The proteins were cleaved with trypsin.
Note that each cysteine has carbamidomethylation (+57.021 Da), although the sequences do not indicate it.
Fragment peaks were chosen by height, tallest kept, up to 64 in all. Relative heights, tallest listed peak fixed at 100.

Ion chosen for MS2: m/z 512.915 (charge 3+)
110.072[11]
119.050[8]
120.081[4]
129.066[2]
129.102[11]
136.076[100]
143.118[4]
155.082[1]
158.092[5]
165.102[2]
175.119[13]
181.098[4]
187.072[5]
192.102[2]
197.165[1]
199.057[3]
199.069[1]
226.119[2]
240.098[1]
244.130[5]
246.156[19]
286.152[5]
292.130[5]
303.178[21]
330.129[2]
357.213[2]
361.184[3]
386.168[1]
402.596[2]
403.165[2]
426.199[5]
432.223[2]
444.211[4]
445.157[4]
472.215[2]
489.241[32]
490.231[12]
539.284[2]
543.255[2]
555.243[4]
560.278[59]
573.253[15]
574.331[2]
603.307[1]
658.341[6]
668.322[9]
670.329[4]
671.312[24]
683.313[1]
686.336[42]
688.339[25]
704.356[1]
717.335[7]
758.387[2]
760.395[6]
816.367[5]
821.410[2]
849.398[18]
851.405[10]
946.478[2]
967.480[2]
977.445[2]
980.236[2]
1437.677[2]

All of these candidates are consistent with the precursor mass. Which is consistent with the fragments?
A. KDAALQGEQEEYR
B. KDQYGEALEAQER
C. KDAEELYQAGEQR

Candidate C: KDAEELYQAGEQR. Matching b and y ions: 2 for A, 3 for B and 12 for C.

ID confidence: secure, 99%
Ions assigned:
129.066 → int. AG
136.076 → Y immonium
158.092 → y1-NH3
175.119 → y1
187.072 → int. DA
226.119 → b2-H2O
244.130 → b2
286.152 → y2-NH3
292.130 → int. YQ
303.178 → y2
330.129 → int. AEE
386.168 → int. QAGE
432.223 → y3
444.211 → b4
445.157 → int. DAEE
472.215 → y4-NH3
489.241 → y4
543.255 → y5-NH3
555.243 → b5-H2O
560.278 → y5
573.253 → b5
658.341 → a6
668.322 → b6-H2O
670.329 → y6-H2O
671.312 → y6-NH3
686.336 → b6
688.339 → y6
821.410 → a7
849.398 → b7
851.405 → y7
946.478 → y8-H2O